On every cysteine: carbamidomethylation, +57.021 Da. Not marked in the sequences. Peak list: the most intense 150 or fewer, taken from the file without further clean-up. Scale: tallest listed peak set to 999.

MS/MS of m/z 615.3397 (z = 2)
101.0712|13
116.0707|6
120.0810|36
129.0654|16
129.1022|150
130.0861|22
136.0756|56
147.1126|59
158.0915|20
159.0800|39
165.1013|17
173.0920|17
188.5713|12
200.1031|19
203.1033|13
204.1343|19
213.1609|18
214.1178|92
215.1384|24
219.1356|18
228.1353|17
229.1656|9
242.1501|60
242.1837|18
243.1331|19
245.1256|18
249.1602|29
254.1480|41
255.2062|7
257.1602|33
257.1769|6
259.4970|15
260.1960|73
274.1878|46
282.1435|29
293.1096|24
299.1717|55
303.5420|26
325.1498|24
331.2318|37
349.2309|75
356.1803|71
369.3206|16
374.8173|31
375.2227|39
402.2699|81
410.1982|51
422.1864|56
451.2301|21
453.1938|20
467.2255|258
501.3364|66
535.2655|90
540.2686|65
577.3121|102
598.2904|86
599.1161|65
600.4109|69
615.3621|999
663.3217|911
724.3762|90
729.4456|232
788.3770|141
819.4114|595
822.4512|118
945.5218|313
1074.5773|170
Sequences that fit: {"GVGASEEVVAALK": 0.99}
Modifications: none | Molecular formula: C53H92N14O19 | Monoisotopic mass: 1228.6663 Da | Error: -1.2 ppm | Intensity explained: 21% | Bonds covered: 9 of 12 | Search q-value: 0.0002 | Protein match: Uncharacterized protein (CHLRE_10g436650v5, A0A2K3DA87) | Residues: 255-267 | Protein's organism: Chlamydomonas reinhardtii | Observed mass: 1228.665 Da
Matched peaks: 147.1126 -> y1+, 260.1960 -> y2+, 331.2318 -> y3+, 402.2699 -> y4+, 501.3364 -> y5+, 600.4109 -> y6+, 729.4456 -> y7+, 945.5218 -> y9+, 214.1178 -> b3+, 130.0861 -> y1-NH3+, 242.1837 -> y2-H2O+, 129.1022 -> a2+, 228.1353 -> int. VGA, 242.1501 -> int. VAA

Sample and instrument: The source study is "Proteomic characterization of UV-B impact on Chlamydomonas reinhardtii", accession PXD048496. The sample under study is from Chlamydomonas reinhardtii. Sample details: material: cells, membrane-enriched pellet; treatment: UV-B; time: 16 h; medium: High Salt Medium. Digestion: trypsin. The instrument was Q Exactive HF.